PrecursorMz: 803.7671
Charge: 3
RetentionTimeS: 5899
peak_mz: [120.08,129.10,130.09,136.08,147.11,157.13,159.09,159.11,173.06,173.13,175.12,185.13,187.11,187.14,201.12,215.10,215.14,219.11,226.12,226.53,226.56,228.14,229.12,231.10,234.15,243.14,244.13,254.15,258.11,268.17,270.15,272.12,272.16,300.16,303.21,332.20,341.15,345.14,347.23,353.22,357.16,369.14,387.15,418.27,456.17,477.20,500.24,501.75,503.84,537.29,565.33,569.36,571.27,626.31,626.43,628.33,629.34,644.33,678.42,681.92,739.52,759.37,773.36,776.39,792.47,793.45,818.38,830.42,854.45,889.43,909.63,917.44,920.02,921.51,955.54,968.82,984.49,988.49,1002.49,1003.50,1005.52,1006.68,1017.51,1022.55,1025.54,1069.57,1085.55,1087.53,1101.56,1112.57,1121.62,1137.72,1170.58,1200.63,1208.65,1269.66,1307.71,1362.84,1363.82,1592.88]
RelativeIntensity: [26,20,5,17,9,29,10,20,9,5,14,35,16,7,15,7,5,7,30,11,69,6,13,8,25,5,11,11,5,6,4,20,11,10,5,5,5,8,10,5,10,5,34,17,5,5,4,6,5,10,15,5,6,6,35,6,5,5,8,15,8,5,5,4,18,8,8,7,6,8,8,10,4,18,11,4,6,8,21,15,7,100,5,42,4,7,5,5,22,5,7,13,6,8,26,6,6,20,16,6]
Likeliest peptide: DGVDIAFVDDPQMPGLIPLIKR - near certain, 99%
Modified residues: none
Precursor mass error: +0.9 ppm
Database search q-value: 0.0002
From protein: Uncharacterized protein (FOMPIDRAFT_161733, S8FP49)
Location: 366-387
Ion assignments: 175.12 [y1], 303.21 [y2], 626.43 [y5], 739.52 [y6], 909.63 [y8], 1006.68 [y9], 503.84 [y9^2], 1137.72 [y10], 569.36 [y10^2], 1362.84 [y12], 681.92 [y12^2], 1592.88 [y14], 920.02 [y16^2], 955.54 [y17^2], 173.06 [b2], 272.12 [b3], 387.15 [b4], 500.24 [b5], 571.27 [b6], 369.14 [b4-H2O], 244.13 [a3], 268.17 [PGL internal], 300.16 [DIA internal], 332.20 [IAF internal], 341.15 [DPQ internal], 456.17 [DDPQ internal], 477.20 [FVDD internal], 120.08 [F immonium]
Probable second peptide in the scan: IASVEQMKDVVSVTENLFALSK/3 at m/z 803.43, with 147.11 [y1], 185.13 [b2], 234.15 [y2], 272.16 [b3], 347.23 [y3], 418.27 [y4], 565.33 [y5], 678.42 [y6], 792.47 [y7], 921.51 [y8], 1002.49 [b9], 1022.55 [y9], 1101.56 [b10], 1121.62 [y10], 1200.63 [b11], 1208.65 [y11]

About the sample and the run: Sample organism: Fomitopsis pinicola. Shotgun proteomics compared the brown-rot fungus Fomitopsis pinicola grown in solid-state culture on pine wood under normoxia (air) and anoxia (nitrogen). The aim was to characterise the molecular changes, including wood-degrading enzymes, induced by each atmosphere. Proteins run briefly into SDS-PAGE, excised as a single band, trypsin digested; peptides analysed by LC-MS/MS on an Orbitrap (Q-Exactive HF / Exploris 480). Digestion: trypsin. Measured on Orbitrap Exploris 480.